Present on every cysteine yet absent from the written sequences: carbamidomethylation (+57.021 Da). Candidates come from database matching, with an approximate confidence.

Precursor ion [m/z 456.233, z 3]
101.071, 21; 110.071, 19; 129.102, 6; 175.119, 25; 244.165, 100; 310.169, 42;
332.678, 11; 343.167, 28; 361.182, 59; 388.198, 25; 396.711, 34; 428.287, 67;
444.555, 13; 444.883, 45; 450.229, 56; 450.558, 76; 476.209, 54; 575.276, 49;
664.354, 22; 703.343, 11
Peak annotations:
ion	m/z
y1+	175.12
y3+	361.18
y4+	476.21
y5+	575.28
y6+	703.34
b5+	664.35
b5++	332.68
b6++	396.71
y3-H2O+	343.17
b6-NH3++	388.20
a1+	101.07
precursor-H2O+++	450.23
precursor-NH3+++	450.56
immonium H	110.07
Interpretation: QLREHQVDGER
Probability: 0.99
Elemental formula: C55H91N21O20; Share of listed intensity explained: 64%; Species: Pseudomonas putida; Residues whose order the peaks leave open: Q1-H5, G9-E10

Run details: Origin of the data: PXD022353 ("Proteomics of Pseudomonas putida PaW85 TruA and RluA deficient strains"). In terms of species, the sample is from Pseudomonas putida KT2440. Sample conditions: strain: PaW85 (KT2440 isogenic); material: whole cells; genotype: rluA deletion; medium: M9 glucose + casamino acids; time: mid-log phase. Enzyme used for proteolysis: trypsin. Spectra from LTQ Orbitrap XL.